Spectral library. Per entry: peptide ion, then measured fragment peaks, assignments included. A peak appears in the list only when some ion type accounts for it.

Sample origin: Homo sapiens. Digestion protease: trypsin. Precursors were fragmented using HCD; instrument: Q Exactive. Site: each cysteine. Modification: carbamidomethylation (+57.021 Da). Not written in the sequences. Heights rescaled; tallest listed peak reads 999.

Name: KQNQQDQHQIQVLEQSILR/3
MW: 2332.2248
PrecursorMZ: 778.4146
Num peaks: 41
101.071 109 Q immonium
110.071 506 H immonium
173.128 164 internal-SI-28
175.119 241 y1
201.123 167 internal-SI
239.149 106 b2-18
240.134 176 b2-17
257.160 78 b2
266.124 113 internal-QH
288.202 90 y2
488.319 118 y4
504.236 330 b8^2+
559.751 247 b9-17^2+
568.264 996 b9^2+
616.292 51 b10-17^2+
616.376 216 y5
624.805 378 b10^2+
680.322 111 b11-17^2+
688.834 473 b11^2+
729.858 87 b12-17^2+
732.417 113 y12^2+
738.369 237 b12^2+
742.345 300 b6
745.419 460 y6
772.740 303 precursor-17^3+
787.441 99 y13-18^2+
787.935 138 y13-17^2+
853.377 90 b7-17
858.502 790 y7
870.404 237 b7
957.570 632 y8
1007.461 326 b8
1030.527 124 y17-17^2+
1039.042 231 y17^2+
1067.614 102 y9-18
1068.605 125 y9-17
1085.629 999 y9
1094.557 218 y18-17^2+
1198.713 886 y10
1326.773 311 y11
1463.826 96 y12
Estimated confidence: 0.99

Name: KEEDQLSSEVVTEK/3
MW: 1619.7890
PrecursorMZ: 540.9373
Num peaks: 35
101.071 109 Q immonium
102.055 428 E immonium
129.102 952 y1-18
130.086 218 y1-17
147.113 448 y1
183.113 116 internal-LS-18
189.087 283 internal-SE-28
201.123 176 internal-LS
217.082 282 internal-SE
240.134 186 b2-18
244.092 108 internal-DQ
258.144 272 b2
276.155 238 y2
286.103 98 internal-SSE-18
304.114 100 internal-SSE
316.150 179 internal-SEV
369.176 118 b3-18
373.134 107 internal-EDQ
377.202 839 y3
387.186 125 b3
403.182 148 internal-SSEV
415.697 105 b7^2+
476.271 659 y4
484.202 153 b4-18
502.213 291 b4
575.339 646 y5
612.261 226 b5-18
613.245 434 b5-17
630.271 999 b5
686.372 100 y6-18
704.381 372 y6
743.355 417 b6
791.412 754 y7
860.435 105 y8-18
878.444 809 y8
Estimated confidence: 0.99

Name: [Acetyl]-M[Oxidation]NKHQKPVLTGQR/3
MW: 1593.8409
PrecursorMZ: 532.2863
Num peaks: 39
101.071 40 Q immonium
110.071 48 H immonium
162.058 26 a1
169.133 214 internal-PV-28
175.119 89 y1
190.053 193 b1
197.128 137 internal-PV
231.124 61 y4^2+
243.145 62 internal-NK
266.124 98 internal-HQ
310.212 26 internal-PVL
360.199 97 y3
385.729 187 y7^2+
394.219 82 internal-KHQ
404.691 52 b6-17^2+
413.204 112 b6^2+
444.218 30 y4-17
449.777 36 y8^2+
461.245 329 y4
508.261 24 internal-NKHQ
510.954 114 precursor-64^3+
522.315 23 internal-KHQK
526.614 30 precursor-17^3+
551.238 125 b4-18
567.805 23 b9^2+
574.329 575 y5
582.334 133 y10^2+
633.308 114 b5-64
673.397 236 y6
694.891 29 y12-17^2+
697.306 105 b5
703.403 67 y12^2+
752.440 29 y7-18
753.426 30 y7-17
761.404 73 b6-64
770.449 999 y7
825.401 71 b6
898.544 86 y8
1026.600 43 y9
Estimated confidence: 0.99